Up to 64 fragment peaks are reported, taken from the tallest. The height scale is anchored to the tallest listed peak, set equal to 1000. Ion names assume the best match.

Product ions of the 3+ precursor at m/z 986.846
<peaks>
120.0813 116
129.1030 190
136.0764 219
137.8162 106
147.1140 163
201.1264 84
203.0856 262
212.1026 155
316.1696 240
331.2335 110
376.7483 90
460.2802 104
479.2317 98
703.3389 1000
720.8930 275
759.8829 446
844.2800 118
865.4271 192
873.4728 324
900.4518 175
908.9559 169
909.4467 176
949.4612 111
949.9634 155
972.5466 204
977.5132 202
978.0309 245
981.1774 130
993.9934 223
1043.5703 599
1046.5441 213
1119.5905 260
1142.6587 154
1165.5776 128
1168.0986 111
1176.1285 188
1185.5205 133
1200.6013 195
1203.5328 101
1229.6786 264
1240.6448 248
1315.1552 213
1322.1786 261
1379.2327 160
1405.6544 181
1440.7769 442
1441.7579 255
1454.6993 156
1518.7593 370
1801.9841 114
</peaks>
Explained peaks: 147.1140 is y1, 331.2335 is y3, 460.2802 is y4, 873.4728 is y8, 972.5466 is y9, 1043.5703 is y10, 1142.6587 is y11, 1229.6786 is y12, 1440.7769 is y14, 720.8930 is y14 2+, 977.5132 is y18 2+, 1119.5905 is y20 2+, 1176.1285 is y21 2+, 1240.6448 is y22 2+, 1322.1786 is y23 2+, 203.0856 is b2, 316.1696 is b3, 479.2317 is b4, 1405.6544 is b11, 703.3389 is b11 2+, 1518.7593 is b12, 759.8829 is b12 2+, 865.4271 is b14 2+, 908.9559 is b15 2+, 993.9934 is b17 2+, 1200.6013 is b21 2+, 129.1030 is y1-H2O, 201.1264 is y2-NH3, 949.4612 is b16-H2O 2+, 949.9634 is b16-NH3 2+, 981.1774 is precursor-NH3 3+, 212.1026 is internal-PN, 120.0813 is imm(F), 136.0764 is imm(Y)
Candidate sequences:
1. MALYEIFHREDIPNSVAVNEAVELAK (99%)
PTMs: none; Chemical formula: C132H208N34O41S; Monoisotopic mass: 2957.4957 Da; Protein: Transcription antitermination protein NusB (nusB, A0A1M6I593); Location: 106-131

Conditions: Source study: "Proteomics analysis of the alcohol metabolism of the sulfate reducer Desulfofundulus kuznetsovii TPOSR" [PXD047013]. Sampled organism(s): Desulfofundulus sp. TPOSR. The sample: strain: TPOSR (DSM 110707); genome: GCF_011393055.1; material: cells; treatment: lactate (20 mM) as electron donor; time: mid-exponential phase. Cleavage enzyme: trypsin. MS/MS on Orbitrap Exploris 480, fragmentation by HCD.